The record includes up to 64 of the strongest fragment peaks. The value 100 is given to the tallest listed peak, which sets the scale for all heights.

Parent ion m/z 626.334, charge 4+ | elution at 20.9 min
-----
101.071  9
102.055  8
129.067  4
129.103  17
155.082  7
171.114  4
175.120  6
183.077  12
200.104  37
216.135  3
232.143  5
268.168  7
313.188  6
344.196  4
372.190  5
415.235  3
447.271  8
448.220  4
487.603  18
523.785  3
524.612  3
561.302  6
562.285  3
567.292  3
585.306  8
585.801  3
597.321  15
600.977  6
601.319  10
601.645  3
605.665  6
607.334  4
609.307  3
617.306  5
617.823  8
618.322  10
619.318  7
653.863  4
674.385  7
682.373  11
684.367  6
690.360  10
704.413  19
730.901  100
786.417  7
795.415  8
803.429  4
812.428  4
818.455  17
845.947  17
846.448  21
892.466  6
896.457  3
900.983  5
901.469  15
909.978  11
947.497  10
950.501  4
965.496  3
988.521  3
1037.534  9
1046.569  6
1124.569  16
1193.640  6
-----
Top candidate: AQLGASGVQTEPGIFVEKAGDKSGR
How sure: near certain
Matched intensity: 73% | Bonds covered: 18 of 24 | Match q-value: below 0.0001 | Taxon: Acididesulfobacillus acetoxydans | Precursor neutral mass: 2501.307 Da
Matched peaks:
imm. Q 101.071
imm. E 102.055
internal GA 129.067
internal PG 155.082
internal LG 171.114
y(1) 175.120
b(2)-NH3 183.077
b(2) 200.104
y(2) 232.143
internal PGI 268.168
b(3) 313.188
internal SGVQ 372.190
internal PGIF 415.235
y(4) 447.271
y(14)^3+ 487.603
y(10)^2+ 523.785
b(7)-H2O 567.292
b(7) 585.306
y(11)^2+ 597.321
y(6) 619.318
y(12)^2+ 653.863
y(13)^2+ 682.373
b(8) 684.367
y(7) 690.360
y(14)^2+ 730.901
y(15)-H2O^2+ 786.417
y(15)^2+ 795.415
b(9) 812.428
y(8) 818.455
y(16)^2+ 845.947
y(16)^2+ 13C 846.448
b(10)-NH3 896.457
y(17)-H2O^2+ 900.983
y(17)-NH3^2+ 901.469
y(17)^2+ 909.978
y(9) 947.497
y(18)-H2O^2+ 950.501
y(10) 1046.569
y(11) 1193.640
Probable co-eluting peptide: KSSFELLSEGR, charge 2, m/z 626.83; its peaks: b(2) 216.135, y(4) 448.220, y(5) 561.302, y(6) 674.385, y(7) 803.429, y(9) 1037.534, y(10) 1124.569

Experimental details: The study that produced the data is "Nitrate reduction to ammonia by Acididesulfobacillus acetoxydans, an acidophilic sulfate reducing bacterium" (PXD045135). Origin (species): Acididesulfobacillus acetoxydans. The sample: strain: DSM 29876; material: cells; medium: anoxic basal medium with glycerol and yeast extract; time: mid-exponential phase; treatment: sulfate as electron acceptor (20 mM sulfate). Proteins were digested with trypsin. Which instrument and fragmentation? Orbitrap Exploris 480 and HCD.